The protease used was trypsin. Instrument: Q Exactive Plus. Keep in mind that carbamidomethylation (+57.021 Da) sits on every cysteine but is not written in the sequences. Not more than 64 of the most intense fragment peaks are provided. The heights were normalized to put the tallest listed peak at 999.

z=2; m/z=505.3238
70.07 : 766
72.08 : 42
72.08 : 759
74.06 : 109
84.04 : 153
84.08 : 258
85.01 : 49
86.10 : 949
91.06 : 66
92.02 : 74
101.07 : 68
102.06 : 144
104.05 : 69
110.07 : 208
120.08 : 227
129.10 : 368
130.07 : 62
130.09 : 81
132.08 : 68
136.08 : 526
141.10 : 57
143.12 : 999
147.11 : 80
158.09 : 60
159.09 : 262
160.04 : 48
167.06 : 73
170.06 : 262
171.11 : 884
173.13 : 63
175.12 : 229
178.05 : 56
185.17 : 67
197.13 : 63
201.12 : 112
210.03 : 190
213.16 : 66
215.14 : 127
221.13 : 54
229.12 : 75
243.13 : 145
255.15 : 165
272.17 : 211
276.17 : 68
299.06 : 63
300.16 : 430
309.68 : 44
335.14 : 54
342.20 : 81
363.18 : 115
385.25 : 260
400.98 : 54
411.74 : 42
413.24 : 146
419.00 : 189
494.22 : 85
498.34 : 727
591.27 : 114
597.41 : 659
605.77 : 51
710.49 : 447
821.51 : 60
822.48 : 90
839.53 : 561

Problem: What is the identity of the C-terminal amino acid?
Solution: The residue is arginine (R).

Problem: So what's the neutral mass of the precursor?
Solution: 1008.633 Da. Working: subtract the proton mass 1.00728 from the m/z, then multiply by 2.

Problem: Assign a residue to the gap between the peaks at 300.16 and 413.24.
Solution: Difference 113.08, in line with leucine or isoleucine (L/I) (residue mass 113.08).

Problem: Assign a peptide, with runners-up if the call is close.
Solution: AVELVILPR (99%)

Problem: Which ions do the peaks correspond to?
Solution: 143.12 a2 | 86.10 L/I immonium | 171.11 b2 | 70.07 P immonium | 72.08 V immonium | 498.34 y4 | 597.41 y5 | 839.53 y7 | 710.49 y6 | 300.16 b3 | 385.25 y3 | 175.12 y1 | 272.17 y2 | 255.15 y2-NH3 | 84.04 E-H2O immonium | 413.24 b4 | 243.13 int(EL) | 102.06 E immonium | 215.14 int(EL-CO) | 201.12 int(VE-CO) | 342.20 int(VEL) | 229.12 int(VE) | 185.17 int(LV-CO) | 213.16 int(LV) | 158.09 y1-NH3

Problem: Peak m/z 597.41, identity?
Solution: The annotation at m/z 597.41 is y5, which stands for the last 5 residues (VILPR), charge 1+.

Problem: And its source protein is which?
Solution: Magnesium-chelatase subunit ChlD, chloroplastic (CHLD, Q9SJE1), residues 389 to 397; number of other genes with the same peptide: 2.

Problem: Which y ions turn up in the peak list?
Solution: y1, y2, y3, y4, y5, y6 and y7.